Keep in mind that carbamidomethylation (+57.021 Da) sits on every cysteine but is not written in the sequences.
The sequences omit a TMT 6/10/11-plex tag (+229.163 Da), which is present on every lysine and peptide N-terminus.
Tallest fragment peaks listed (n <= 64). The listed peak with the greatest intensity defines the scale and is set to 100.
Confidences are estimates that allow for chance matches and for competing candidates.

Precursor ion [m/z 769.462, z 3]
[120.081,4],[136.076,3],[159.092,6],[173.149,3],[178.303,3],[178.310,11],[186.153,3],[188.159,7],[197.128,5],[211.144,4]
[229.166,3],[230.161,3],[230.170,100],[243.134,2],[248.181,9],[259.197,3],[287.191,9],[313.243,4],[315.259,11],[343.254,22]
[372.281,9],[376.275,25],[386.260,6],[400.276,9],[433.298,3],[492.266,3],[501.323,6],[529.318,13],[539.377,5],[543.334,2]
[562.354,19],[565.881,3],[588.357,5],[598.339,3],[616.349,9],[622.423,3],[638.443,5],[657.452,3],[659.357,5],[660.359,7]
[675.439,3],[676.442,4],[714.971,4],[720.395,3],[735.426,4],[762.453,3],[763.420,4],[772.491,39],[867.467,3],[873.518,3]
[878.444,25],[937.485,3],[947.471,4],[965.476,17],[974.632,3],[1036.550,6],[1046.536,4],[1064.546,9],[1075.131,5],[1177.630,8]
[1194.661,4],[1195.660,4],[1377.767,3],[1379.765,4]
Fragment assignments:
- y1, 376.275
- y2, 562.354
- y3, 675.439
- y4, 772.491
- y8++, 714.971
- b1, 287.191
- b2, 400.276
- b3, 529.318
- b4, 616.349
- b5, 763.420
- b6, 878.444
- b7, 965.476
- b8, 1064.546
- b9, 1177.630
- b4-H2O, 598.339
- b7-H2O, 947.471
- b8-H2O, 1046.536
- a1, 259.197
- a2, 372.281
- a3, 501.323
- a4, 588.357
- a5, 735.426
- a7, 937.485
- a8, 1036.550
- internal-PL, 211.144
- internal-IE, 243.134
- internal-SVLK, 657.452
- immonium F, 120.081
- immonium W, 159.092
- intact tag, 230.170
Suggested sequence: GIESFDSVLKPLWK
Confidence in the match: very high
Chemical formula: C101[13C]12H179N20[15N]3O27; Cleavages seen: 13 of 13; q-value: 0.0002; From protein: Splicing factor 3B subunit 1 (Sf3b1, Q99NB9); Protein positions: 720-733; Organism: Mus musculus; Order not shown by the fragments: none

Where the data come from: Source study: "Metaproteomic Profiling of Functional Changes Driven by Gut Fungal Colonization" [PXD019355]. Origin (species): Mus musculus. Recorded for this sample: material: jejunal tissue. Cleaved with trypsin. Peptides were fragmented with HCD and the spectra were recorded on Orbitrap Fusion Lumos.